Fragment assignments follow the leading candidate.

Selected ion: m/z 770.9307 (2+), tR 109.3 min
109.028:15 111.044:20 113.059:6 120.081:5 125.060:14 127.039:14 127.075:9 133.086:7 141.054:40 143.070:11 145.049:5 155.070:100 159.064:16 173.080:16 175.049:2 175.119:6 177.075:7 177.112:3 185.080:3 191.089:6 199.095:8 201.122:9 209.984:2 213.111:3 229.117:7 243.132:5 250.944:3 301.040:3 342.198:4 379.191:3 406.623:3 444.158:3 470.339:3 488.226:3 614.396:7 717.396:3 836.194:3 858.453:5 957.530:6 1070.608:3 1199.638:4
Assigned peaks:
ion	m/z
y(1)	175.119
a(2)	201.122
b(2)	229.117
b(3)	342.198
y(5)	614.396
y(7)	858.453
y(8)	957.530
y(9)	1070.608
y(10)	1199.638
Candidate sequences:
- DLLELVEDVLLNR | highly likely, 90%
Modified residues: none; Elemental formula: C68H117N17O23; Matched intensity: 13%; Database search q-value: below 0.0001; Measured neutral mass: 1539.847 Da; Order not shown by the fragments: D1-L2, E7-D8, V9-N12

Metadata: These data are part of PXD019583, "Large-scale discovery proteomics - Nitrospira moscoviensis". Sample organism: Nitrospira moscoviensis. Conditions of this sample: run type: fraction series; strain: M-1; genome: NZ_CP011801.1; material: cells; medium: NOB mineral salts medium with nitrite; setting: membrane bioreactor, steady state; extract: soluble protein fraction, high pH reversed-phase fractionated; fraction: high pH fraction 8. The proteins underwent trypsin digestion. Spectra were acquired on Q Exactive.